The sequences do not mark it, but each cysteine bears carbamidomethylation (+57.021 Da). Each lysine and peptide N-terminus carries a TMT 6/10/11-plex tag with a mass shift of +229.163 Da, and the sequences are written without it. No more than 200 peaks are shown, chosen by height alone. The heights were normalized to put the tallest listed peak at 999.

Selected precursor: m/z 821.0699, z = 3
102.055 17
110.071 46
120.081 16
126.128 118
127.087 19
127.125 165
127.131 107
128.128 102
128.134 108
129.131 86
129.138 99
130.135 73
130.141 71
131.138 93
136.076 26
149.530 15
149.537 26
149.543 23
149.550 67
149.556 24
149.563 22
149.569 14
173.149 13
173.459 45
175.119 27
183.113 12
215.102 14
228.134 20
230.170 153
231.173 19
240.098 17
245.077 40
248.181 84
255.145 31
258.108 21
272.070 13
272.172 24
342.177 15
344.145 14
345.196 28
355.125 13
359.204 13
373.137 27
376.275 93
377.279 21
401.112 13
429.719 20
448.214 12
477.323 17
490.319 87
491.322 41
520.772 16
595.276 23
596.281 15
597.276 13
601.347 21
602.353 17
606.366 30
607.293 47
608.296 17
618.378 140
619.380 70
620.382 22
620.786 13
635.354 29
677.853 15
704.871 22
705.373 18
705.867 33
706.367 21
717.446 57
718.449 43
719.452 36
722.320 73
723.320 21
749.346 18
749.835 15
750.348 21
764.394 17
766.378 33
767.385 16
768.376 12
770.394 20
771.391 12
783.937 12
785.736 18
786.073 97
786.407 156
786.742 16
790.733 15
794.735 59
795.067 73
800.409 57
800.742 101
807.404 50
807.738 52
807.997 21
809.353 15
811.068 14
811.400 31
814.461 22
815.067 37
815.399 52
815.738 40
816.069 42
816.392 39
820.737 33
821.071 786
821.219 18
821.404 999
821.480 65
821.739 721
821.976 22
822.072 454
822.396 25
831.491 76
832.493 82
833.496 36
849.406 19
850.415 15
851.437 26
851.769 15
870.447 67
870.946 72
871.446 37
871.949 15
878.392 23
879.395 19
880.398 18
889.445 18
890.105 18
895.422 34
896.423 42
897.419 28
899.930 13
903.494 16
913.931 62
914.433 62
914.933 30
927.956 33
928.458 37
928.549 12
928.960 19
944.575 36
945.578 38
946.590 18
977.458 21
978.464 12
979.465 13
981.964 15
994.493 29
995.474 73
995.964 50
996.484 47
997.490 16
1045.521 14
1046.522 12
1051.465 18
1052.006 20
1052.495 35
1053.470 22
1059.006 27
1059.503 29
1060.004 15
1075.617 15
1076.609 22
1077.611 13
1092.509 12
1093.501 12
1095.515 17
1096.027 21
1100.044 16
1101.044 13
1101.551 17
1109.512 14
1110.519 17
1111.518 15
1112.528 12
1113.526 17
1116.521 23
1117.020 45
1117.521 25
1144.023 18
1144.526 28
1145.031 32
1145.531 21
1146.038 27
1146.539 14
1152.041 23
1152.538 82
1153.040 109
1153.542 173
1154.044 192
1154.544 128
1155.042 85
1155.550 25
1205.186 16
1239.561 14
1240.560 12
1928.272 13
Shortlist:
1. DFDDSLEKCEEYLSPR (99%)
Chemical formula: C101[13C]8H167N23[15N]2O37S
Precursor mass error: -0.2 ppm
Intensity explained: 53%
Backbone bonds with an ion: 12 of 15
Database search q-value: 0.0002
Protein: Spermatogenesis-associated protein 6 (SPATA6, Q9NWH7)
Position in protein: 312-327
Protein's organism: Homo sapiens
Measured neutral mass: 2460.188 Da
Stretches of unproven order: F2-D3, C9-E10, Y12-L13
Labelled peaks: 175.119 (y1+); 272.172 (y2+); 359.204 (y3+); 635.354 (y5+); 764.394 (y6+); 1053.470 (y8+); 705.867 (y9++); 770.394 (y10++); 870.447 (y12++); 927.956 (y13++); 1059.006 (y15++); 345.196 (b1+); 607.293 (b3+); 722.320 (b4+); 809.353 (b5+); 704.871 (b8++); 849.406 (b10++); 913.931 (b11++); 1052.006 (b13++); 1095.515 (b14++); 255.145 (y2-NH3+); 342.177 (y3-NH3+); 228.134 (y4-NH3++); 815.067 (p-H2O+++); 821.071 (p+++); 102.055 (immonium E); 120.081 (immonium F); 136.076 (immonium Y); 230.170 (intact tag); 126.128 (tag reporter); 127.125 (tag reporter); 127.131 (tag reporter); 128.128 (tag reporter); 128.134 (tag reporter); 129.131 (tag reporter); 129.138 (tag reporter); 130.135 (tag reporter); 130.141 (tag reporter); 131.138 (tag reporter); 231.173 (intact tag isotope); 608.296 (b3+ isotope); 705.373 (b8++ isotope); 706.367 (y9++ isotope); 723.320 (b4+ isotope); 815.399 (p-H2O+++ isotope); 815.738 (p-H2O+++ 2nd isotope); 816.069 (p-H2O+++ 3rd isotope); 821.404 (p+++ isotope); 821.739 (p+++ 2nd isotope); 822.072 (p+++ 3rd isotope); 870.946 (y12++ isotope); 871.446 (y12++ 2nd isotope); 871.949 (y12++ 3rd isotope); 914.433 (b11++ isotope); 914.933 (b11++ 2nd isotope); 928.458 (y13++ isotope); 928.960 (y13++ 2nd isotope); 1059.503 (y15++ isotope); 1060.004 (y15++ 2nd isotope)

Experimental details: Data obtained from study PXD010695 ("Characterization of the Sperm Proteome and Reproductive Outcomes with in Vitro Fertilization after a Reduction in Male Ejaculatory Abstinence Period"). This sample is of Homo sapiens origin. Sample conditions: material: sperm from semen; clinical group: normal. Proteolytic enzyme: trypsin. Mass spectrometer: Orbitrap Fusion. Fragmentation method: HCD.